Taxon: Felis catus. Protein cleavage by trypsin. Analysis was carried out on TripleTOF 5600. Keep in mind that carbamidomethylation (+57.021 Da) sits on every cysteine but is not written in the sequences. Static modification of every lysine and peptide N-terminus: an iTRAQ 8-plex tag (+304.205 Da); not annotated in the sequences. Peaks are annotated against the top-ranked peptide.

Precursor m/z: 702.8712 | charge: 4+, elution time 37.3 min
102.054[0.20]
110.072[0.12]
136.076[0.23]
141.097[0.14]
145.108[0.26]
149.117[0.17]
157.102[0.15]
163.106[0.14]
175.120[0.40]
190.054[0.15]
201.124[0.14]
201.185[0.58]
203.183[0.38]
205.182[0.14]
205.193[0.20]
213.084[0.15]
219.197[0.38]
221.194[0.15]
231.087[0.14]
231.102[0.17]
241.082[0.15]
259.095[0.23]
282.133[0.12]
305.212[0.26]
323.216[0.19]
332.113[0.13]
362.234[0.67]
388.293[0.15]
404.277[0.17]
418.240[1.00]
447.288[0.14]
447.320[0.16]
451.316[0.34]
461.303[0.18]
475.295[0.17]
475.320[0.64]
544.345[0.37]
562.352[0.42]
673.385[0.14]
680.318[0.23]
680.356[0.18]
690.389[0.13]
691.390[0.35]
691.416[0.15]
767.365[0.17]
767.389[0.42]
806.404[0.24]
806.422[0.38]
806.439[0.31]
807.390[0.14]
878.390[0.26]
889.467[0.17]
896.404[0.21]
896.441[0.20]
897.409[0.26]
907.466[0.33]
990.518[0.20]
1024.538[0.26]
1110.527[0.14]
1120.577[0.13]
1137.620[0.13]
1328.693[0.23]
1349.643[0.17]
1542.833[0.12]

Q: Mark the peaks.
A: 175.120 is y1, 418.240 is y4, 767.365 is y7, 896.404 is y8, 1328.693 is y9, 1542.833 is y11, 362.234 is b1, 475.320 is b2, 562.352 is b3, 691.390 is b4, 806.422 is b5, 907.466 is b6, 878.390 is y8-H2O, 544.345 is b3-H2O, 673.385 is b4-H2O, 889.467 is b6-H2O, 990.518 is b7-H2O, 1349.643 is b10-H2O, 447.320 is a2, 201.124 is internal LS, 102.054 is imm E, 305.212 is cleaved tag

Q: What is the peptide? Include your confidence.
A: GLSEDTTEETLKESFDGSVR (probable)